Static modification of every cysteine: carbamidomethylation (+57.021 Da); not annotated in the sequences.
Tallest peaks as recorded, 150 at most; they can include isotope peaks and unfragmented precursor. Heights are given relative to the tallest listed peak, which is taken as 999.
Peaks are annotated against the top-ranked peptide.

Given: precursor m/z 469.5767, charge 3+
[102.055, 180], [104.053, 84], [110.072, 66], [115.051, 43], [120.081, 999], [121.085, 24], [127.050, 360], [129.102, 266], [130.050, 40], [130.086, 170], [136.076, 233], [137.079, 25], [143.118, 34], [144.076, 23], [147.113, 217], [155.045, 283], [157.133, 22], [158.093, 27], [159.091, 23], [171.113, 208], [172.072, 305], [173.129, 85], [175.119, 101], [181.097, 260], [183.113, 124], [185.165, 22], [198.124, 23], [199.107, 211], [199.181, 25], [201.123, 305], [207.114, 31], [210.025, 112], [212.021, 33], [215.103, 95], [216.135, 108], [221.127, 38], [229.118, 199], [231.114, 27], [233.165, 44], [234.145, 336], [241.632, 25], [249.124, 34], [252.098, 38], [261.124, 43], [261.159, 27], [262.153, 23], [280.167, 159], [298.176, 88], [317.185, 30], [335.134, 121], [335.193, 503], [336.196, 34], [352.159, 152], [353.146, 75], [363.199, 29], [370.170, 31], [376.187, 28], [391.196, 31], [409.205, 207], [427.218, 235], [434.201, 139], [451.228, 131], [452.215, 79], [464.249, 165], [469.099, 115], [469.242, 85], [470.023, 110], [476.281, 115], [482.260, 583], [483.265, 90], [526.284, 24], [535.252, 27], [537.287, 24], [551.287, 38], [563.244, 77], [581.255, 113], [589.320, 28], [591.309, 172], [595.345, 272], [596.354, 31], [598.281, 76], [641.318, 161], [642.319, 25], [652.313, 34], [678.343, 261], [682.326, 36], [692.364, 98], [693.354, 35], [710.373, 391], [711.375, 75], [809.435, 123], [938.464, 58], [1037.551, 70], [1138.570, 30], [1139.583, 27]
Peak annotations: y_1 at 147.113 | y_2 at 234.145 | y_3 at 335.193 | y_4 at 482.260 | y_4 2+ at 241.632 | y_5 at 595.345 | y_5 2+ at 298.176 | y_6 at 710.373 | y_7 at 809.435 | y_9 at 1037.551 | b_2 at 172.072 | b_4 at 370.170 | b_6 at 598.281 | y_1-H2O at 129.102 | y_1-NH3 at 130.086 | y_2-H2O at 216.135 | y_3-H2O at 317.185 | y_3-H2O 2+ at 159.091 | y_4-H2O at 464.249 | y_6-H2O at 692.364 | b_2-NH3 at 155.045 | b_3-NH3 at 252.098 | b_4-H2O at 352.159 | b_4-NH3 at 353.146 | b_5-H2O at 451.228 | b_5-NH3 at 452.215 | b_6-NH3 at 581.255 | a_2 at 144.076 | int. PT-CO at 171.113 | int. TV-CO at 173.129 | int. PT-H2O at 181.097 | int. TV-H2O at 183.113 | int. PT at 199.107 | int. TV at 201.123 | int. VD at 215.103 | int. FT-CO at 221.127 | int. VE at 229.118 | int. FT-H2O at 231.114 | int. LF-CO at 233.165 | int. FT at 249.124 | int. LF at 261.159 | int. DLF at 376.187 | int. PTVE at 427.218 | int. PTVEV at 526.284 | int. PTVEVD at 641.318 | immonium E at 102.055 | immonium F at 120.081 | immonium F isotope at 121.085 | y_3 isotope at 336.196 | y_4 isotope at 483.265 | y_5 isotope at 596.354 | int. PTVEVD isotope at 642.319 | y_6 isotope at 711.375
Shortlist:
#1 GNPTVEVDLFTSK (confidence 99%)
Chemical formula: C62H99N15O22; Monoisotopic mass: 1405.7089 Da; Error: -0.5 ppm; Protein match: Alpha-enolase (ENO1, P06733); Location: 16-28; Species: Homo sapiens; Stretches of unproven order: G1-N2, P3-T4, V5-E6

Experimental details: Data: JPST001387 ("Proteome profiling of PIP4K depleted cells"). Origin (species): Homo sapiens. Enzyme: trypsin. Analysis was carried out on Q Exactive.